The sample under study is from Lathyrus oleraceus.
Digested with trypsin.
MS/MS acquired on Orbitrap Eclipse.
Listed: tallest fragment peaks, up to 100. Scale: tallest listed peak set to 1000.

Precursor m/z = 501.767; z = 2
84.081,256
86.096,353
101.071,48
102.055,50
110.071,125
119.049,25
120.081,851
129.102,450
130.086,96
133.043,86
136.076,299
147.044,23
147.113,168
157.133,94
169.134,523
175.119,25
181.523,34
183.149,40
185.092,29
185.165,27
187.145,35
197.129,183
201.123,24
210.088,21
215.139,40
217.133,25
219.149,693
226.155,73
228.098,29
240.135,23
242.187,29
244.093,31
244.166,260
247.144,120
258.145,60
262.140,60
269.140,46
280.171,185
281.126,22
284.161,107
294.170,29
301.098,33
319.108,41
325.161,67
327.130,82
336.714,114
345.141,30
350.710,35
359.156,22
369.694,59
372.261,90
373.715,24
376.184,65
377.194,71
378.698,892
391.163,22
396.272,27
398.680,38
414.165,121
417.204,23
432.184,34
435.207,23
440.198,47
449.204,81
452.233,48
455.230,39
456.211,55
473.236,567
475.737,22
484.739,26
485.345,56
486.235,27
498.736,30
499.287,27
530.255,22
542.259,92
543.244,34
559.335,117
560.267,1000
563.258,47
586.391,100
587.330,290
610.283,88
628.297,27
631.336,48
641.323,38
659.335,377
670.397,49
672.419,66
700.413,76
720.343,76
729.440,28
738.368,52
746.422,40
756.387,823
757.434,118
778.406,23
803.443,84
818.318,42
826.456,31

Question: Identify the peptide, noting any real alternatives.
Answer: VFPVSPNDK
Estimated confidence: 99%
Other candidates: none

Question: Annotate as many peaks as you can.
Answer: immonium K-NH3 84.081, immonium F 120.081, y1-H2O 129.102, y1-NH3 130.086, y1 147.113, internal PV-CO 169.134, internal SP 185.092, internal PV 197.129, a2 219.149, b2 247.144, y2 262.140, internal PVS 284.161, internal PND 327.130, y3-NH3 359.156, y7-H2O²⁺ 369.694, y3 376.184, y7²⁺ 378.698, internal SPND 414.165, y8²⁺ 452.233, y4-H2O 455.230, y4-NH3 456.211, y4 473.236, y5-H2O 542.259, y5-NH3 543.244, y5 560.267, internal PVSPND 610.283, y6-H2O 641.323, y6 659.335, y7 756.387

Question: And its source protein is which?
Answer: ARC6 IMS domain-containing protein (KIW84_060142, A0A9D4W021, Pisum sativum), residues 544 to 552.

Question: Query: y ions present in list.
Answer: y1, y2, y3, y4, y5, y6, y7 and y8.

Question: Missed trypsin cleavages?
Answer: Missed sites: 0.

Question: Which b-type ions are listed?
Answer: b2.